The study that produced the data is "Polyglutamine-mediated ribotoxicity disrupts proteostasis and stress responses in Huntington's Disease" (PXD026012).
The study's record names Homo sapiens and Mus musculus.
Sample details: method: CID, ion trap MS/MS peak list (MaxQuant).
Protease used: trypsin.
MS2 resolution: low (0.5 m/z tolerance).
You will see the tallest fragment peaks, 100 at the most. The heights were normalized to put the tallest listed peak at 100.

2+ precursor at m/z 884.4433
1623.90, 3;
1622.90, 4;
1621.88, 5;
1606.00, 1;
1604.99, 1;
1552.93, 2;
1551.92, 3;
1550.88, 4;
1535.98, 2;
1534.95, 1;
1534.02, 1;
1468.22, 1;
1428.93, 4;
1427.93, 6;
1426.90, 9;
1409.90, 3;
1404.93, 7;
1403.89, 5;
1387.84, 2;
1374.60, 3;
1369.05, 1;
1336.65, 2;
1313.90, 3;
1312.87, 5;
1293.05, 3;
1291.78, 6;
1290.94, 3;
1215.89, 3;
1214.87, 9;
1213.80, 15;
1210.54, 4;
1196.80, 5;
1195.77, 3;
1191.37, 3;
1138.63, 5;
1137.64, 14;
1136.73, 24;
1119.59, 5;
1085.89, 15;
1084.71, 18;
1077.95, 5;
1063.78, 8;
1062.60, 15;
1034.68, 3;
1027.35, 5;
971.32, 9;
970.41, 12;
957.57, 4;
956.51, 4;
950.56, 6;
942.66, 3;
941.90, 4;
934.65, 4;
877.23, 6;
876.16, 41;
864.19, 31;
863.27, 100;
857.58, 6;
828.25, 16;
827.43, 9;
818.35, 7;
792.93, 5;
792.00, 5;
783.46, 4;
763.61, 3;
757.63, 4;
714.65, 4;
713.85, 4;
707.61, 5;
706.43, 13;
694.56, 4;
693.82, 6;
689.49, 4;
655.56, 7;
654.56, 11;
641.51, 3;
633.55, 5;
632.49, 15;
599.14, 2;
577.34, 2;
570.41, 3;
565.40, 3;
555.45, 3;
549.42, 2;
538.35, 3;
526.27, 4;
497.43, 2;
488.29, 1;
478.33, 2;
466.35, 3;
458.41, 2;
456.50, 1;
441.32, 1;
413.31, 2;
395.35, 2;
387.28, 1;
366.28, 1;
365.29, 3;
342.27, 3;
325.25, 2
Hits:
1) (carb)-TAEVPLSEASGQDPPVK (0.50)
Peaks accounted for: 555.45 (y5+), 827.43 (y8+), 654.56 (b6+), 1213.80 (b12+), 1621.88 (b16+), 1195.77 (b12-H2O+), 1196.80 (b12-NH3+), 1214.87 (b12+ isotope), 1622.90 (b16+ isotope)